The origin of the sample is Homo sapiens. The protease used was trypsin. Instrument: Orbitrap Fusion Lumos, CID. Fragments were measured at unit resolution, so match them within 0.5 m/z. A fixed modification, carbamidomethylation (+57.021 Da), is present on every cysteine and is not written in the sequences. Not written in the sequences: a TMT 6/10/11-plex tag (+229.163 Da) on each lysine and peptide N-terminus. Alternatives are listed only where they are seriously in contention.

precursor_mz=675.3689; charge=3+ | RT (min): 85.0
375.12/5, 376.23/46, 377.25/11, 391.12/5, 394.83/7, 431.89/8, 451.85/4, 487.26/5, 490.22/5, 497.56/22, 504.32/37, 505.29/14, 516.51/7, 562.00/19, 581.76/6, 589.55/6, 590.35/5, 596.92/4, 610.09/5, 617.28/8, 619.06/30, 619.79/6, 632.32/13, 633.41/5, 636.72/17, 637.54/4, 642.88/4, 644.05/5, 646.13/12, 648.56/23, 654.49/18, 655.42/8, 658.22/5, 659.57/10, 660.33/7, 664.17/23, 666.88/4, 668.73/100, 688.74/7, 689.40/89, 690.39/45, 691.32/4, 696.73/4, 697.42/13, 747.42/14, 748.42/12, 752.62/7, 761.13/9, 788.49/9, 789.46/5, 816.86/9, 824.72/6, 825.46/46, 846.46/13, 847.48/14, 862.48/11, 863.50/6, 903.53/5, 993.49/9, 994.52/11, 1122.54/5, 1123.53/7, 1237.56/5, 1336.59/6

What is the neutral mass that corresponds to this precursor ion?
From (m/z − 1.00728) × 3 we get 2023.085 Da.

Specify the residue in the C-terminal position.
Lysine, written K.

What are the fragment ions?
376.23 is y1 +K, 504.32 is y2 +Q, 632.32 is y3 +Q, 689.40 is y4 +G, 788.49 is y5 +V, 394.83 is y5²⁺, 451.85 is y6²⁺ +N, 516.51 is y7²⁺ +E, 747.42 is b5, 846.46 is b6 +V, 993.49 is b7 +M[Oxidation], 497.56 is b7²⁺, 1122.54 is b8 +E, 562.00 is b8²⁺, 619.06 is b9²⁺ +N, 668.73 is b10²⁺ +V, 761.13 is b12²⁺ +GQ, 487.26 is y2-NH3, 659.57 is b10-H2O²⁺, 377.25 is y1 iso1, 505.29 is y2 iso1, 633.41 is y3 iso1, 690.39 is y4 iso1, 789.46 is y5 iso1

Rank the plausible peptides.
ISSMVVM[Oxidation]ENVGQQK (prob. 85%); else ISSM[Oxidation]VVMENVGQQK (prob. 10%)